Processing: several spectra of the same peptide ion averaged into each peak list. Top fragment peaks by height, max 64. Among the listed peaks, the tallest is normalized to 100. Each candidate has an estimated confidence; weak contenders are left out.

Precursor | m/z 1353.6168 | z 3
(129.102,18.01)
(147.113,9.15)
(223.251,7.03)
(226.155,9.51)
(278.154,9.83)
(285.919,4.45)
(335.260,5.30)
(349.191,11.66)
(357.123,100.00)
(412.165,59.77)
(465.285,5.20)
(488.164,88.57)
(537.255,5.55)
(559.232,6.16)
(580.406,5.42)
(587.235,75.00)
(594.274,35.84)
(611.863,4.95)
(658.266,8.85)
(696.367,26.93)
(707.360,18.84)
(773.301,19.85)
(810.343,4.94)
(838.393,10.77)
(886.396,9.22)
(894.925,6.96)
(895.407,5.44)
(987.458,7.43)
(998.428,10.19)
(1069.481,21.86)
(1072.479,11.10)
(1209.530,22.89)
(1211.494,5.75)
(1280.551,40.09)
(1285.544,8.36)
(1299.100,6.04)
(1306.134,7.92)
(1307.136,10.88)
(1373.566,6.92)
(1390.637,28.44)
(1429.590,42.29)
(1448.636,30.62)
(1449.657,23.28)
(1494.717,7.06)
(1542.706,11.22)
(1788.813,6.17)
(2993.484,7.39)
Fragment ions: y1 = 147.11, y2 = 278.15, y3 = 349.19, y5 = 537.26, y6 = 594.27, y7 = 707.36, y8 = 838.39, y9 = 998.43, y10 = 1069.48, y12 = 1285.54, y14 = 1429.59, y15 = 1542.71, y26^2 = 1306.13, b3 = 357.12, b4 = 488.16, b5 = 587.24, b6 = 658.27, b7 = 773.30, b8 = 886.40, b9 = 1072.48, b10 = 1209.53, b11 = 1280.55, b13 = 1448.64, b16 = 1788.81, b16^2 = 894.93, b18^2 = 987.46, y1-18 = 129.10, b25-17^2 = 1307.14, a5 = 559.23, PK internal = 226.16, b13 M+1 = 1449.66
Putative peptide: C[+39.9949]VNMVADLWHAPAPKN[+0.9840]GQAVGTNTIGSSEAC[+57.0215]MLGGMAMK, probability 98%
Monoisotopic mass: 4057.8287 Da | Intensity explained: 79%

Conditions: The sample analysed here came from Escherichia coli. The technique used to fragment the peptides was HCD.